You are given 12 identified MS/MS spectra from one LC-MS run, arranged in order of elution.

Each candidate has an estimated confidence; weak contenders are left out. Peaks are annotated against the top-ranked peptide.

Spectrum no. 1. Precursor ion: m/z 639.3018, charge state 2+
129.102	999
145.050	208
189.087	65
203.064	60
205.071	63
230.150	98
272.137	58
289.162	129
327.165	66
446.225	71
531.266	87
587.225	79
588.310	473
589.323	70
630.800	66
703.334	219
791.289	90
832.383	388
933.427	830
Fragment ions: 289.162 y2 +NR, 588.310 y5 +GLE, 703.334 y6 +D, 832.383 y7 +E, 933.427 y8 +T, 531.266 y9++ +K, 446.225 b4, 272.137 y2-NH3, 327.165 b3-H2O, 189.087 a2, 230.150 internal TK
Peptide: DTKTEDGLENR, very strong, 99%
Calculated mass: 1276.5895 Da | Intensity explained: 60% | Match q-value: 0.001 | Order not shown by the fragments: D1-T2, G7-E9, N10-R11

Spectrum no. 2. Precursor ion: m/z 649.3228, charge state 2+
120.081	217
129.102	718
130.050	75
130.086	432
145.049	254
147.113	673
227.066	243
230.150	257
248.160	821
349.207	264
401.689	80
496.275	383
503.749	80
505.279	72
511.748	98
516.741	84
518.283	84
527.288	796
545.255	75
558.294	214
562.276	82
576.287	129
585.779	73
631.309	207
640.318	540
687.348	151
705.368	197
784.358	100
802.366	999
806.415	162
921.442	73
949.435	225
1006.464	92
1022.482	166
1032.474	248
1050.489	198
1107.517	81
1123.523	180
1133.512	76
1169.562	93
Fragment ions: 147.113 y1 +K, 248.160 y2 +T, 349.207 y3 +T, 496.275 y4 +F, 527.288 y9++, 130.050 b1 +[Acetyl]-S, 687.348 b6, 802.366 b7 +D, 401.689 b7++, 949.435 b8 +F, 1050.489 b9 +T, 129.102 y1-H2O, 130.086 y1-NH3, 230.150 y2-H2O, 518.283 y9-H2O++, 576.287 y10-NH3++, 227.066 b2-H2O, 784.358 b7-H2O, 1032.474 b9-H2O, 516.741 b9-H2O++, 1133.512 b10-H2O, 921.442 a8, 640.318 prec-H2O++, 120.081 imm. F
Peptide: [Acetyl]-SDTGRKDFTTK, very strong, 99%
Calculated mass: 1296.6310 Da | Intensity explained: 79% | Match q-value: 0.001 | Order not shown by the fragments: T3-K6

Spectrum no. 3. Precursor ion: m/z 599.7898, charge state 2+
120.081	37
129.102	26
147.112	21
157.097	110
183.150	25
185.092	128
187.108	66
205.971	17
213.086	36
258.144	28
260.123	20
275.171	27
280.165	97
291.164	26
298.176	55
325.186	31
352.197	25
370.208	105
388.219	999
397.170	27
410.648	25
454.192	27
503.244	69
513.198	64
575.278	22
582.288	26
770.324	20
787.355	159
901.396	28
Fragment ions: 147.112 y1 +K, 275.171 y2 +Q, 575.278 y5 +AND, 787.355 y7 +PD, 901.396 y8 +N, 185.092 b2 +SP, 298.176 b3 +L, 129.102 y1-H2O, 258.144 y2-NH3, 770.324 y7-NH3, 280.165 b3-H2O, 157.097 a2, 325.186 internal PLN
Peptide: SPLNPDANDQK, very strong, 99%
Calculated mass: 1197.5626 Da | Intensity explained: 32% | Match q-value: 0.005 | Order not shown by the fragments: S1-P2, P5-D6, A7-D9

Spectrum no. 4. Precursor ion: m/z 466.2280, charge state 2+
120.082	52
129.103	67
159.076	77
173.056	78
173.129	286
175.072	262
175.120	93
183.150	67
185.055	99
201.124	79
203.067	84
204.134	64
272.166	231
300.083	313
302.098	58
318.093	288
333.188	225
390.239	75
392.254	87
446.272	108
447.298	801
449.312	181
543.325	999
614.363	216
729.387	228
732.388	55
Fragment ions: 175.120 y1 +R, 333.188 y3 +GT, 446.272 y4 +I, 543.325 y5 +P, 272.166 y5++, 614.363 y6 +A, 729.387 y7 +D, 203.067 b2 +DS, 318.093 b3 +D, 185.055 b2-H2O, 300.083 b3-H2O, 175.072 a2, 159.076 internal GT
Peptide: DSDAPIGTR, very strong, 99%
Calculated mass: 930.4407 Da | Intensity explained: 62% | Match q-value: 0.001 | Order not shown by the fragments: D1-S2, G7-T8

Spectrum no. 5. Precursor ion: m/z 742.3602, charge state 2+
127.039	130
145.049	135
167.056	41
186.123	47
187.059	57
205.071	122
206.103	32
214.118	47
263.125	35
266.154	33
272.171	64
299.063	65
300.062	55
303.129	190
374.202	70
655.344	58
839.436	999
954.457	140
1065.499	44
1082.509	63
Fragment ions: 272.171 y2 +PR, 655.344 y6, 839.436 y8 +PS, 954.457 y9 +D, 1082.509 y10 +Q, 303.129 b3 +TSN, 1065.499 y10-NH3, 186.123 internal NV-CO, 214.118 internal NV
Peptide: TSNVQDPSPSQAPR, strong, 90%
Calculated mass: 1482.7063 Da | Intensity explained: 68% | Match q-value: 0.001 | Order not shown by the fragments: T1-N3, P7-S8, P9-A12, P13-R14

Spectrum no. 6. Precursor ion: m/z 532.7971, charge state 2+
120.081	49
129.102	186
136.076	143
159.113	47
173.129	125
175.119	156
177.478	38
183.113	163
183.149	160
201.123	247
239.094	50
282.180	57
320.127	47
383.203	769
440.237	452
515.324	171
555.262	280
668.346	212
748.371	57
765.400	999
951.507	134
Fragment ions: 175.119 y1 +R, 440.237 y3 +HQ, 555.262 y4 +D, 668.346 y5 +L, 765.400 y6 +P, 383.203 y6++, 951.507 y8 +SV, 201.123 b2 +IS, 748.371 y6-NH3, 183.113 b2-H2O, 282.180 b3-H2O, 173.129 a2
Peptide: ISVPLDHQR, very strong, 99%
Calculated mass: 1063.5774 Da | Intensity explained: 80% | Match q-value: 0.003 | Order not shown by the fragments: H7-Q8

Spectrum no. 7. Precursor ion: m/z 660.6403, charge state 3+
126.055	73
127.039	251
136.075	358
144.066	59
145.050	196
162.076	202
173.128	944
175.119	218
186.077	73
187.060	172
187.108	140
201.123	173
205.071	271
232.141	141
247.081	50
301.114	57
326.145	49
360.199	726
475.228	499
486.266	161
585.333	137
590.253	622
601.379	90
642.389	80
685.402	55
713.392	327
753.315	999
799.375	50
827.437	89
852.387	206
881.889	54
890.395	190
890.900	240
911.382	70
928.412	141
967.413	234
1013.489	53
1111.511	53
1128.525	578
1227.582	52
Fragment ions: 175.119 y1 +R, 232.141 y2 +G, 360.199 y3 +Q, 475.228 y4 +D, 590.253 y5 +D, 753.315 y6 +Y, 852.387 y7 +V, 967.413 y8 +D, 890.395 y15++, 201.123 b2 +SI, 486.266 b4 +ER, 585.333 b5 +V, 713.392 b6 +Q, 827.437 b7 +N, 1013.489 b9 +GE, 1128.525 b10 +D, 1227.582 b11 +V, 881.889 y15-NH3++, 1111.511 b10-NH3, 173.128 a2, 685.402 a6, 301.114 internal NGE, 136.075 imm. Y, 890.900 y15++ 13C
Peptide: SIERVQNGEDVYDDQGR, very strong, 99%
Calculated mass: 1978.8981 Da | Intensity explained: 78% | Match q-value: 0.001 | Order not shown by the fragments: S1-I2, E3-R4, G8-E9

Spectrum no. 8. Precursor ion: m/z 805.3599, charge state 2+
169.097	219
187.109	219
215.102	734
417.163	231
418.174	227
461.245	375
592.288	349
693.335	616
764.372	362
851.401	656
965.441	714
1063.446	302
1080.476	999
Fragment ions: 461.245 y4, 592.288 y5 +M, 693.335 y6 +T, 764.372 y7 +A, 851.401 y8 +S, 965.441 y9 +N, 1080.476 y10 +D, 215.102 b2 +VD, 417.163 b4 +SD, 1063.446 y10-NH3, 187.109 a2, 418.174 internal MGTQ
Peptide: VDSDLDNSATMGTQR, very strong, 99%
Calculated mass: 1608.7050 Da | Intensity explained: 96% | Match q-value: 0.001 | Order not shown by the fragments: V1-D2, S3-D4, G12-R15

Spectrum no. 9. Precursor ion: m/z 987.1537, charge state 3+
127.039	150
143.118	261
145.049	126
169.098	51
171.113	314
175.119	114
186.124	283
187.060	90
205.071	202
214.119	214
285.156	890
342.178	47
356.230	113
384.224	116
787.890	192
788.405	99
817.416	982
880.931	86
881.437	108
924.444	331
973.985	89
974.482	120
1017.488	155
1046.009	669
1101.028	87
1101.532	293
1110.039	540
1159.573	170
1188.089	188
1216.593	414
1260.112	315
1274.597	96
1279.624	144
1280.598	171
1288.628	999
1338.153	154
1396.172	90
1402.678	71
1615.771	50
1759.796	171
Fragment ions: 175.119 y1 +R, 817.416 y9, 787.890 y16++, 880.931 y18++ +GE, 924.444 y19++ +S, 973.985 y20++ +V, 1017.488 y21++ +S, 1046.009 y22++ +G, 1110.039 y23++ +Q, 1159.573 y24++ +V, 1188.089 y25++ +G, 1216.593 y26++ +G, 1260.112 y27++ +S, 1288.628 y28++ +G, 1338.153 y29++ +V, 171.113 b2 +AV, 285.156 b3 +N, 384.224 b4 +V, 1101.028 y23-H2O++, 1101.532 y23-NH3++, 1279.624 y28-H2O++, 143.118 a2, 356.230 a4, 169.098 internal PA, 186.124 internal VN-CO, 214.119 internal VN, 342.178 internal GGVQ, 881.437 y18++ 13C, 974.482 y20++ 13C
Peptide: AVNVGSGGVQGSVSGESNTALRDPATAGSSAR, very strong, 99%
Calculated mass: 2958.4391 Da | Intensity explained: 87% | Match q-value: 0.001 | Order not shown by the fragments: A1-V2, G15-E16, S17-D23, P24-A31

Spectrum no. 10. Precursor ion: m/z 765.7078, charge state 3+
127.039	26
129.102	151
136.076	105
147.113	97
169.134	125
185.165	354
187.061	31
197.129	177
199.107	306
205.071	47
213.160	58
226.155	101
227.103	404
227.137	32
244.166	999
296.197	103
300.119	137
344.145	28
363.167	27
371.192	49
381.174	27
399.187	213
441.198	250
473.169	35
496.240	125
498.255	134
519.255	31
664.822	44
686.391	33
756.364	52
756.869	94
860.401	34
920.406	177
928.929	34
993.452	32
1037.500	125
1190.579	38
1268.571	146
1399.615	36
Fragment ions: 147.113 y1 +K, 244.166 y2 +P, 1190.579 y11, 756.364 y14++ +PSH, 928.929 y17++ +VDM, 993.452 y18++ +E, 213.160 b2 +VI, 129.102 y1-H2O, 226.155 y2-H2O, 227.137 y2-NH3, 185.165 a2, 344.145 internal EVD, 441.198 internal PEVD, 756.869 y14++ 13C
Peptide: VIPEVDMPSHSSSGWKQADPK, strong, 90%
Calculated mass: 2294.1001 Da | Intensity explained: 46% | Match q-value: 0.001 | Order not shown by the fragments: V1-I2, V5-M7, P8-H10, S11-D19

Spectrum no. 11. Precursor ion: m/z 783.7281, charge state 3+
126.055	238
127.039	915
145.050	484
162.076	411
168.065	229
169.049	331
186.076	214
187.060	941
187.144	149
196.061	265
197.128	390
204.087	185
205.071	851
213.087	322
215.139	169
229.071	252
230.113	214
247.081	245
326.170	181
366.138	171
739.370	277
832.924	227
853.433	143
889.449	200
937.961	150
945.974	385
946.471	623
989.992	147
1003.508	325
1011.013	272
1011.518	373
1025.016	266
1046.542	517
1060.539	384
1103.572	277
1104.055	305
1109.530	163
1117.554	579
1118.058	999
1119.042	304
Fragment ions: 230.113 y2 +NP, 1003.508 y18++, 215.139 b2 +IT, 945.974 b16++, 1025.016 b18++ +SA, 1060.539 b19++ +A, 1117.554 b20++ +N, 213.087 y2-NH3, 832.924 y15-H2O++, 946.471 y17-NH3++, 1109.530 y20-H2O++, 197.128 b2-H2O, 326.170 b3-H2O, 187.144 a2, 1118.058 b20++ 13C
Peptide: ITEPEPTDREREPLLNSAANP, strong, 90%
Calculated mass: 2348.1608 Da | Intensity explained: 38% | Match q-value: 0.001 | Order not shown by the fragments: I1-T2, P4-N16, S17-A18

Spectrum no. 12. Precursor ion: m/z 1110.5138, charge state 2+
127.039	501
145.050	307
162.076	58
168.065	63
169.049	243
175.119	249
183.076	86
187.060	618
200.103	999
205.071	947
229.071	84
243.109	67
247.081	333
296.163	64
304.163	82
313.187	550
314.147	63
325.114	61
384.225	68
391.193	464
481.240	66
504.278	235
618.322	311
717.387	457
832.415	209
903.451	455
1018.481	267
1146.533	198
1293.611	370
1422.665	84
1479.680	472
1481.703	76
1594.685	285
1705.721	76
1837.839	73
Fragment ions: 175.119 y1 +R, 304.163 y2 +E, 391.193 y3 +S, 504.278 y4 +L, 618.322 y5 +N, 717.387 y6 +V, 832.415 y7 +D, 903.451 y8 +A, 1018.481 y9 +D, 1146.533 y10 +Q, 1293.611 y11 +F, 1422.665 y12 +E, 1479.680 y13 +G, 1594.685 y14 +D, 200.103 b2 +AQ, 313.187 b3 +L, 384.225 b4 +A, 1705.721 y15-NH3, 183.076 b2-NH3, 296.163 b3-NH3, 481.240 b5-NH3, 243.109 internal NQ, 314.147 internal ANQ
Peptide: AQLANQDGEFQDADVNLSER, very strong, 99%
Calculated mass: 2219.0091 Da | Intensity explained: 65% | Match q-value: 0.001 | Order not shown by the fragments: A1-Q2, N5-Q6

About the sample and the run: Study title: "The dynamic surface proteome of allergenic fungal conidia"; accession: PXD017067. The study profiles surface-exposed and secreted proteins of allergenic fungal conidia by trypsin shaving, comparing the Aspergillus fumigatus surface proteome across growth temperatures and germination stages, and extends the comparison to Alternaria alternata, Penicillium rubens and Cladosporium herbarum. Live conidia washed in ammonium bicarbonate, shaved with trypsin for 5 min, filtered and dried; secreted proteins purified by C4 SPE and digested. Nano-RSLC C18 reversed-phase, Q Exactive Plus/HF, positive mode, Top10 DDA with HCD. The sample: material: resting conidia. The protease here was trypsin.